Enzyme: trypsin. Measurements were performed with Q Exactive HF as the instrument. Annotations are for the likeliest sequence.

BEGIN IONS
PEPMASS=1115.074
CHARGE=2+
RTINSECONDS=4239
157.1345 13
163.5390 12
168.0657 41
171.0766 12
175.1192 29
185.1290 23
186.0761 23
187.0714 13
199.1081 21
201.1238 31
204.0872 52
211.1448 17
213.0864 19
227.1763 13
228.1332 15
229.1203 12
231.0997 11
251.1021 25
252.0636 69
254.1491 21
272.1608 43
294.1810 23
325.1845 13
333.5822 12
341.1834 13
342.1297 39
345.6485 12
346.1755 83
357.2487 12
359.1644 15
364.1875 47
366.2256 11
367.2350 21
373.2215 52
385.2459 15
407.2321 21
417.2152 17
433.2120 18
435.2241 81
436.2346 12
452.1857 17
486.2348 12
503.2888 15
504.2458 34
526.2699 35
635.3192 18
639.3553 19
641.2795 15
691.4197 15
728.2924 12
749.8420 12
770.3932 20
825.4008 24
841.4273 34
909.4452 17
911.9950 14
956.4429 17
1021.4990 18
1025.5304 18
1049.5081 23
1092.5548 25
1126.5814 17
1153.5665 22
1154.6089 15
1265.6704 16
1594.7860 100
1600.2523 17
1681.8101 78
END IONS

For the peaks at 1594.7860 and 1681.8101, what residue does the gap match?
The step is 87.0241; serine (S) has residue mass 87.0320 and matches it.

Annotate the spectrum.
294.18: y2 +FK; 526.27: y4 +MT; 639.36: y5 +I; 770.39: y6 +M; 841.43: y7 +A; 1154.61: y10 +EAL; 1594.79: y14; 1681.81: y15 +S; 251.10: b2 +YS; 364.19: b3 +L; 435.22: b4 +A; 346.18: b3-H2O; 417.22: b4-H2O; 407.23: a4; 254.15: int SLA-H2O; 272.16: int SLA; 342.13: int PDE; 385.25: int SLAI; 641.28: int PDEVEA

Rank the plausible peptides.
1. YSLAISPDEVEALAMIMTFK - 99%